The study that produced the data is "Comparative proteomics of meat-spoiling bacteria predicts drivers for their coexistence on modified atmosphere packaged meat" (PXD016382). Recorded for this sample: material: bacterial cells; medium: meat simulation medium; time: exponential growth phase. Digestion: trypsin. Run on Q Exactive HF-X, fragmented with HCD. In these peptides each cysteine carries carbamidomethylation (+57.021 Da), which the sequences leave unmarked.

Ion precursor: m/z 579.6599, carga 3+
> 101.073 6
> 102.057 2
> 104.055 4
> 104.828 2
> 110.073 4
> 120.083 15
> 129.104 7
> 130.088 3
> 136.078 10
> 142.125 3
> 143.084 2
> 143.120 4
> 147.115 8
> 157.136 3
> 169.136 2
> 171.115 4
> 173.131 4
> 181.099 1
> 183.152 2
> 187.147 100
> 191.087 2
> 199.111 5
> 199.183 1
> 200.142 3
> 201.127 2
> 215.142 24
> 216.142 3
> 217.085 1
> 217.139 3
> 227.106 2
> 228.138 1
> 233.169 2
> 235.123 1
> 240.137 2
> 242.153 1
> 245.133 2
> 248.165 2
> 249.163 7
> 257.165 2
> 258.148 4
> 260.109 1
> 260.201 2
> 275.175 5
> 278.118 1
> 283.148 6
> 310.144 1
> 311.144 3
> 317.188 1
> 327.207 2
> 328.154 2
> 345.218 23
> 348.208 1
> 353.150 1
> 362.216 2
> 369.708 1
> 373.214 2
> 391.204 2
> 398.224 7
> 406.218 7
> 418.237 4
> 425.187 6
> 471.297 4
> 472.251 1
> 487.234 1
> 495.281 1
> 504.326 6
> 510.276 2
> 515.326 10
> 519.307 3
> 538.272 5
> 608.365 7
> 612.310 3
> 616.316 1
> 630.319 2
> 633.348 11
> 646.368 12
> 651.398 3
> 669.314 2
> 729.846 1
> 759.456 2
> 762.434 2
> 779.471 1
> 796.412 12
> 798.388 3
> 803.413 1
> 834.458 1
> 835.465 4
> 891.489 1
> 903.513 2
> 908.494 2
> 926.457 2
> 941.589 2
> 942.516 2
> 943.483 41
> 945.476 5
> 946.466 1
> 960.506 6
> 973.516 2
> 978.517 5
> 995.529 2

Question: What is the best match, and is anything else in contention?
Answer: IFHPIPEGSIMGIPTK
Probability correct: 99%

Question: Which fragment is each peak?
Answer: 102.057 -> Imm-E, 104.055 -> Imm-M, 110.073 -> Imm-H, 120.083 -> Imm-F, 129.104 -> y1-H2O, 130.088 -> y1-NH3, 147.115 -> y1, 233.169 -> a2, 240.137 -> internal GSI-H2O, 248.165 -> y2, 249.163 -> y5-H2O^2, 258.148 -> internal GSI, 327.207 -> y3-H2O, 345.218 -> y3, 348.208 -> internal HPI, 398.224 -> b3, 495.281 -> b4, 515.326 -> y5, 608.365 -> b5, 646.368 -> y6, 759.456 -> y7, 834.458 -> b7, 891.489 -> b8, 903.513 -> y9, 960.506 -> b9-H2O, 978.517 -> b9
Probably mixed in: TIFYNLMQK (2+), giving 215.142 -> b2, 275.175 -> y2, 362.216 -> b3, 406.218 -> y3, 519.307 -> y4, 633.348 -> y5, 796.412 -> y6, 943.483 -> y7